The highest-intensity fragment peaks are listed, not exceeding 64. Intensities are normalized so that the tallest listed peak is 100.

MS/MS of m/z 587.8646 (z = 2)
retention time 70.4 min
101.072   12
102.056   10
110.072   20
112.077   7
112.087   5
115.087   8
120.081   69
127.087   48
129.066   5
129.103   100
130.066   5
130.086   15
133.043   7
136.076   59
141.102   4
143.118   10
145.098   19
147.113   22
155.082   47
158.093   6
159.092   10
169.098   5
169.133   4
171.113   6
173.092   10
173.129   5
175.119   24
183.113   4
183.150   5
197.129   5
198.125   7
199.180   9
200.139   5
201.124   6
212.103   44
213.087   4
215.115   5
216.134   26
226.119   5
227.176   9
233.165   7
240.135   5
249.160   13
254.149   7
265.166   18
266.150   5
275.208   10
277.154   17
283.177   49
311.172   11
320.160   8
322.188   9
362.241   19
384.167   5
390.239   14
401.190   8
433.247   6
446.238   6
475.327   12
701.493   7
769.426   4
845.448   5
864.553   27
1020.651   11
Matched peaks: 127.09 a2, 129.10 y1-H2O, 130.09 y1-NH3, 136.08 Y immonium, 147.11 y1, 155.08 b2, 212.10 b3, 254.15 int(PGV), 275.21 y2, 283.18 a4, 311.17 b4, 320.16 int(GVY), 362.24 y3, 390.24 int(YIL), 433.25 int(GVYI), 475.33 y4, 701.49 y6, 864.55 y7, 1020.65 y9
Top candidate: GPGVYILLSKK (prob. 0.99)
Elemental formula: C56H95N13O14 | Monoisotopic mass: 1173.7121 Da | Precursor mass error: +2.1 ppm | Protein: Granzyme A (GZMA, P12544)

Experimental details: The sample derives from Homo sapiens. Recorded for this sample: material: peripheral blood mononuclear cells; treatment: inflammatory stimulation; extract: nuclear proteins; method: Q Exactive LC-MS/MS. The protease here was trypsin. The method of fragmentation was HCD.